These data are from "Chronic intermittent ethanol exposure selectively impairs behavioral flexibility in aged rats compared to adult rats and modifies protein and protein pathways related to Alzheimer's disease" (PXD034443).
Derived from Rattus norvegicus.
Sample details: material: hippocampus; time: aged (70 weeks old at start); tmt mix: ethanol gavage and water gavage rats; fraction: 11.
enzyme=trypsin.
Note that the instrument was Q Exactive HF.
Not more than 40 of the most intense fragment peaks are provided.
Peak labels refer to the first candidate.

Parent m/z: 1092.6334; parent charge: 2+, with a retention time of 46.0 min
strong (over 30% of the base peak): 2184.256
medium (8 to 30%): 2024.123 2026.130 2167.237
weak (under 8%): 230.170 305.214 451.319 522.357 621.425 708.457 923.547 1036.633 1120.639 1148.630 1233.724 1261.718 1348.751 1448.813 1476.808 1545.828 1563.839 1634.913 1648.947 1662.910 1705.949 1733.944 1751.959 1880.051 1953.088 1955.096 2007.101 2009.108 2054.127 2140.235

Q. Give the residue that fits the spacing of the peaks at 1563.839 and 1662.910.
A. Here the gap is 99.071, a match for valine (V) with its residue mass of 99.068.

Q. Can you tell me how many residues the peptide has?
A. 15 residues in total.

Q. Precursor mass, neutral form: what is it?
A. Evaluating 2 × (m/z − 1.00728) gives 2183.252 Da.

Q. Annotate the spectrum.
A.
  451.319 y1 +K(tmtpro)
  522.357 y2 +A
  621.425 y3 +V
  708.457 y4 +S
  923.547 y6 +SQ
  1036.633 y7 +L
  1148.630 b8
  1261.718 b9 +L
  1348.751 b10 +S
  1476.808 b11 +Q
  1563.839 b12 +S
  1662.910 b13 +V
  1733.944 b14 +A
  1705.949 y14-H2O
  1545.828 b12-H2O
  1120.639 a8
  1233.724 a9
  1448.813 a11
  1634.913 a13
  2184.256 p
  305.214 whole tag

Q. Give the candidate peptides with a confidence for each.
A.
- (tmtpro)-RGNNTTSLLSQSVAK(tmtpro) [very high, 99%]

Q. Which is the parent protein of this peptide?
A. Cytochrome b-c1 complex subunit 2, mitochondrial (Uqcrc2, P32551), residues 300 to 314.